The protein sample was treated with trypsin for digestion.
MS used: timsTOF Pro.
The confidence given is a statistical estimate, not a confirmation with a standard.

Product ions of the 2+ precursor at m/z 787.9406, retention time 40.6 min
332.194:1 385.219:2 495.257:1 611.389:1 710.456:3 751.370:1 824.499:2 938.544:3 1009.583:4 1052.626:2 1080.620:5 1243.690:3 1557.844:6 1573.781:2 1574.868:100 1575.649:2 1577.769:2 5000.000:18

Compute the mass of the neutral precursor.
A neutral mass of 1573.867 Da follows from (m/z − 1.00728) × 2.

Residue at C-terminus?
That is lysine (K).

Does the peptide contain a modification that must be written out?
None.

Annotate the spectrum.
332.19 → y3
385.22 → b3
495.26 → y4
611.39 → b5
710.46 → b6
751.37 → y7
824.50 → b7
938.54 → b8
1009.58 → b9
1052.63 → a10
1080.62 → b10
1243.69 → b11
1574.87 → parent

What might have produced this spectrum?
RIDILVNNAAYQGK
Probability: 0.99
Could also be: none

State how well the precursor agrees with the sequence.
Error in ppm: +5.7 (calculated m/z 787.9361).

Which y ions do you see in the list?
y3, y4 and y7.

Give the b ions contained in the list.
b3, b5, b6, b7, b8, b9, b10 and b11.

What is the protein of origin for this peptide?
Uncharacterized protein (EDS130_LOCUS16229, A0A814IPS2, Adineta ricciae), residues 186 to 199; it is shared, with other genes numbering 18.